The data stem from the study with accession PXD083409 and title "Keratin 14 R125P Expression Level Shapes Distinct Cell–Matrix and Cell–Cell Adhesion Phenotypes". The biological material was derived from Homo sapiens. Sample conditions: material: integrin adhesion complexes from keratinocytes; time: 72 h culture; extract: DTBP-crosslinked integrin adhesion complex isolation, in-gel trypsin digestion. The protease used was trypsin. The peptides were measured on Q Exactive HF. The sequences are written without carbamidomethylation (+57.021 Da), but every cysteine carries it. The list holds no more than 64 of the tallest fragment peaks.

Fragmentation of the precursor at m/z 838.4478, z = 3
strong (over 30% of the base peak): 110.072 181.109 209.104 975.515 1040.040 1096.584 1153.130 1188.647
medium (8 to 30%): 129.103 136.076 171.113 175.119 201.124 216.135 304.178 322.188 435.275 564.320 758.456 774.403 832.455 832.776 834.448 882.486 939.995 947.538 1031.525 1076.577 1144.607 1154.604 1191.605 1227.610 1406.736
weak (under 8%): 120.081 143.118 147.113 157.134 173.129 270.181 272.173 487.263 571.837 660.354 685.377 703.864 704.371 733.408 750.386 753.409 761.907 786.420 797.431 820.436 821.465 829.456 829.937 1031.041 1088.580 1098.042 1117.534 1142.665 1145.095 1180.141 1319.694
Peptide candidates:
* HALLEADVAAHQDRIDGITIQAR (0.99)
Formula: C107H177N35O35; Calculated mass: 2512.3146 Da; Precursor error: +2.8 ppm; Cleavages seen: 12 of 22; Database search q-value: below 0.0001; Organism: Homo sapiens; Order taken from the database: V8-A9, H11-D13, R14-D16, G17-A22
Assignments:
b2: 209.104
y21++: 1153.130
immonium H: 110.072
y19++: 1040.040
y20++: 1096.584
y22++: 1188.647
a2: 181.109
y18++: 975.515
b3-H2O: 304.178
y7: 758.456
b3: 322.188
y16++: 882.486
y1: 175.119
parent-NH3+++: 832.776
y17++: 939.995
parent-H2O+++: 832.455
b4: 435.275
internal VA: 171.113
y21-NH3++: 1144.607
b5: 564.320
y19-NH3++: 1031.525
internal VA-CO: 143.118
y10++: 571.837
y13++: 761.907
y19-H2O++: 1031.041
y13-NH3++: 753.409
b10-H2O++: 487.263
b7: 750.386
y14++: 797.431
y10: 1142.665
y22-NH3++: 1180.141